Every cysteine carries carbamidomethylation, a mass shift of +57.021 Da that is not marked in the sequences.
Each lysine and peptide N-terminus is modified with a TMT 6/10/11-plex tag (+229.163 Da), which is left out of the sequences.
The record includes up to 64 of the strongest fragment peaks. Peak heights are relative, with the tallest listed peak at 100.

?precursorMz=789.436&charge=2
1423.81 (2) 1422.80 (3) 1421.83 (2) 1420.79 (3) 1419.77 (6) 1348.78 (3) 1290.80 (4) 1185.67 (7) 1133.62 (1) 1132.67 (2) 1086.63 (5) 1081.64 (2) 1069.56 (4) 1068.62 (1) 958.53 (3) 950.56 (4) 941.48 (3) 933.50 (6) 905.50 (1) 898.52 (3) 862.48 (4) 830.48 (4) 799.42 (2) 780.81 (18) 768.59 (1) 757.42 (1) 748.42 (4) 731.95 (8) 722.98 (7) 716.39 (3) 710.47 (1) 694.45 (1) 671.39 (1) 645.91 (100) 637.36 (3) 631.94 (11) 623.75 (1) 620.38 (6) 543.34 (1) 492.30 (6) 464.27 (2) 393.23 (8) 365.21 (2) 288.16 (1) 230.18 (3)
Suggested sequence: YVQQNAKPGD (almost certain, 99%)
Modified residues: only the fixed ones
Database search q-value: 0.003
From protein: Catechol O-methyltransferase (Comt, P22734)
Protein's organism: Rattus norvegicus
Measured neutral mass: 1576.857 Da
Fragment annotation: 645.91 [b7++] | 393.23 [b1] | 1185.67 [y9] | 722.98 [b9++] | 933.50 [b6] | 492.30 [b2] | 620.38 [b3] | 1086.63 [y8] | 748.42 [b4] | 830.48 [y6] | 1290.80 [b7] | 1069.56 [y8-NH3] | 862.48 [b5] | 716.39 [y5] | 958.53 [y7] | 941.48 [y7-NH3] | 365.21 [a1] | 1068.62 [y8-H2O] | 288.16 [y3]

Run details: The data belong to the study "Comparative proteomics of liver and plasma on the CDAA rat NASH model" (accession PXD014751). The analysed material came from Rattus norvegicus. Experimental condition: strain: Han Wistar (RjHan:WI); time: 12 weeks on diet; diet: CDAA and CSAA animals mixed in one TMT plex. The proteins underwent trypsin digestion. MS instrument: Orbitrap Fusion Lumos | fragmentation: CID. Fragment m/z values are accurate only to about 0.5.